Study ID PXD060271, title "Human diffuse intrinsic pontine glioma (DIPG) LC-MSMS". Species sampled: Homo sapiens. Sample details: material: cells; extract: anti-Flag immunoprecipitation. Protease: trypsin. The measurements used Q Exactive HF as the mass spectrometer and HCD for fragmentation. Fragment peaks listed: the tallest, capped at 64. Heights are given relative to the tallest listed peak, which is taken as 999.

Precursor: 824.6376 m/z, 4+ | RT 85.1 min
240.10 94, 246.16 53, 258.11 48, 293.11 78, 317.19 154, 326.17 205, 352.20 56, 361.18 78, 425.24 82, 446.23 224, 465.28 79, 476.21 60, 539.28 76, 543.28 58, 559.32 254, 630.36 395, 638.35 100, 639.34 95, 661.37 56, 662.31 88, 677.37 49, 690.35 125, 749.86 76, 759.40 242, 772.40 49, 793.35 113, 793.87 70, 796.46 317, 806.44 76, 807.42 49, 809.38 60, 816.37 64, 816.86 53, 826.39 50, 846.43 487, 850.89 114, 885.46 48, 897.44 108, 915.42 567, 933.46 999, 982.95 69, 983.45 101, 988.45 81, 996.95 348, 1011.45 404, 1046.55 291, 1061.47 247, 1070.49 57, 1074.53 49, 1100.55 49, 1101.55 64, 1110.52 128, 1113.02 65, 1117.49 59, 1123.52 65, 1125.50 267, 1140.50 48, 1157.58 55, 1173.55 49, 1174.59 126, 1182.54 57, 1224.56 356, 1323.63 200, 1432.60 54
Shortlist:
  AKVDEFPLC[Propionamide]GHMVSDEYEQLSSEALEAAR (70%)
Assigned peaks:
246.16 → y2
317.19 → y3
446.23 → y4
559.32 → y5
630.36 → y6
759.40 → y7
846.43 → y8
933.46 → y9
1046.55 → y10
543.28 → b5
690.35 → b6
1074.53 → b9
749.86 → b13++
850.89 → b15++
915.42 → b16++
996.95 → b17++
1061.47 → b18++
1125.50 → b19++
1157.58 → y11-NH3
240.10 → internal EQ-H2O
258.11 → internal EQ
293.11 → internal EY